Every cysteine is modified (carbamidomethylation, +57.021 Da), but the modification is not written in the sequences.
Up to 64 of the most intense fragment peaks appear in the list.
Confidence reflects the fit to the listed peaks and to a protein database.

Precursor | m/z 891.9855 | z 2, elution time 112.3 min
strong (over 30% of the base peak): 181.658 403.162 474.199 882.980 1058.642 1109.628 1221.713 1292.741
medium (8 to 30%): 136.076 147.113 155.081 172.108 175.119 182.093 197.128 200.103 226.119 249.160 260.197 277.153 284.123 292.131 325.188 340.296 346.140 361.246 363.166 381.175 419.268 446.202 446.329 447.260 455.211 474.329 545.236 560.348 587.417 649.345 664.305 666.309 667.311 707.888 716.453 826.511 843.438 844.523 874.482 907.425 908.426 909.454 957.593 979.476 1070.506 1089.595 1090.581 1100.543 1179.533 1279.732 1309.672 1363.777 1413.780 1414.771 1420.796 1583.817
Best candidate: QAYGAAYTLQELLTIK (0.99)
Calculated mass: 1781.9564 Da
Error: +0.1 ppm
Matched intensity: 49%
Backbone bonds with an ion: 14 of 15
Species: Mycobacterium tuberculosis
Measured neutral mass: 1781.956 Da
Residues the ladder does not order: Q1-A2
Fragment annotation: 136.08: Imm-Y; 147.11: y1+; 172.11: a2+; 182.09: b2-H2O+; 200.10: b2+; 260.20: y2+; 292.13: int. AYG; 346.14: b3-NH3+; 361.25: y3+; 363.17: b3+; 403.16: b4-NH3+; 474.20: b5-NH3+; 474.33: y4+; 545.24: b6-NH3+; 587.42: y5+; 716.45: y6+; 826.51: y7-H2O+; 844.52: y7+; 882.98: precursor-H2O++; 957.59: y8+; 1058.64: y9+; 1179.53: b11-NH3+; 1221.71: y10+; 1292.74: y11+; 1363.78: y12+; 1420.80: y13+

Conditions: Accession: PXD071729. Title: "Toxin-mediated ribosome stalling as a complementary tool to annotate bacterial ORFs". The sample was prepared from Mycobacterium tuberculosis H37Rv. Digested with trypsin. MS/MS acquired on Orbitrap Eclipse.